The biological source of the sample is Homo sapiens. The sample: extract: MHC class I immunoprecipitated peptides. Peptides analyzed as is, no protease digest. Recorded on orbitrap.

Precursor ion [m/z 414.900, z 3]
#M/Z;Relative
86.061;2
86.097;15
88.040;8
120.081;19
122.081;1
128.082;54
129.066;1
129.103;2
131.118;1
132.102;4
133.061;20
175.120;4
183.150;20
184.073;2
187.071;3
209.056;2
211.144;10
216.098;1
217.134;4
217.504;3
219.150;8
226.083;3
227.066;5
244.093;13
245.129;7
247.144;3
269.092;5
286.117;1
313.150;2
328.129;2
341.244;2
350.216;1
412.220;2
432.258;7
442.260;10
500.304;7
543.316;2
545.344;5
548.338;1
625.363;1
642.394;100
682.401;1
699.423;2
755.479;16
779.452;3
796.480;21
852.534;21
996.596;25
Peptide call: DQFPLPLKER
Posterior probability: 99%
Close rivals: n/a
Chemical formula: C57H91N15O16; Share of listed intensity explained: 59%; Backbone bonds with an ion: 7 of 9; Protein match: Transportin-1 (TNPO1, Q92973); Protein positions: 882-891; Species: Homo sapiens; Observed mass: 1241.678 Da; Order taken from the database: D1-Q2, K8-E9
Fragment annotation: [(86.097, "imm. L/I"), (88.040, "a1"), (120.081, "imm. F"), (175.120, "y1"), (183.150, "int. PL-CO"), (211.144, "int. PL"), (216.098, "a2"), (217.134, "int. FP-CO"), (226.083, "b2-H2O"), (227.066, "b2-NH3"), (244.093, "b2"), (245.129, "int. FP"), (432.258, "y3"), (500.304, "y8++"), (545.344, "y4"), (625.363, "y5-NH3"), (642.394, "y5"), (755.479, "y6"), (852.534, "y7")]